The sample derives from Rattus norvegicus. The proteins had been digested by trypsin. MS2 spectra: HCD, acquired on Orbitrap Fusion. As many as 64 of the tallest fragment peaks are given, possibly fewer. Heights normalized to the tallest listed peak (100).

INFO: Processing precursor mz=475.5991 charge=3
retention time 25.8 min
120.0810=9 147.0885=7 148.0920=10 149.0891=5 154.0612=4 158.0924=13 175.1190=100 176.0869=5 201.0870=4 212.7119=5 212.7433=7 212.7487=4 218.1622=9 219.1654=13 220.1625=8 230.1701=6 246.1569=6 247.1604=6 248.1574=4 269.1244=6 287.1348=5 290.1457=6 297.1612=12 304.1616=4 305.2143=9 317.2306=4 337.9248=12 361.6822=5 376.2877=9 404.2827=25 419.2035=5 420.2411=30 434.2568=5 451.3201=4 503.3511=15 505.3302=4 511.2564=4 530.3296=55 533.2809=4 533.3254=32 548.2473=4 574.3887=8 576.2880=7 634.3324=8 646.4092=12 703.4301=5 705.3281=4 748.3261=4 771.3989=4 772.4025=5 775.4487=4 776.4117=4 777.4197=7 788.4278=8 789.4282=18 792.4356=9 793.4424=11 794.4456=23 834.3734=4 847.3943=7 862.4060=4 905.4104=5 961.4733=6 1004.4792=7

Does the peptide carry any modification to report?
Modified: yes (a TMTpro tag on the N-terminus).

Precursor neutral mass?
1423.775 Da, the result of (m/z minus 1.00728) times 3.

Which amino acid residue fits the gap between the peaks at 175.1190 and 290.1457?
The gap is 115.0267, which matches aspartate (D), residue mass 115.0269.

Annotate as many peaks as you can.
120.08  immonium F
158.09  y1-NH3
175.12  y1
290.15  y2
297.16  y4 2+
305.21  cleaved tag
361.68  y5 2+
376.29  a1
404.28  b1
419.20  int(FRD)
503.35  b2
511.26  y8 2+
548.25  int(EFRD)
574.39  b3
576.29  y4-NH3
703.43  b4
705.33  y5-NH3
834.37  y6-NH3
905.41  y7-NH3
1004.48  y8-NH3

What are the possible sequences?
(+304.21)-VVAEEFRDR (confidence 99%)

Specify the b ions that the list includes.
b1, b2, b3 and b4.

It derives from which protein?
Apolipoprotein A-I (Apoa1, P04639), residues 162 to 170.

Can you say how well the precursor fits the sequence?
Against the calculated m/z of 475.5987, the error is +0.7 ppm.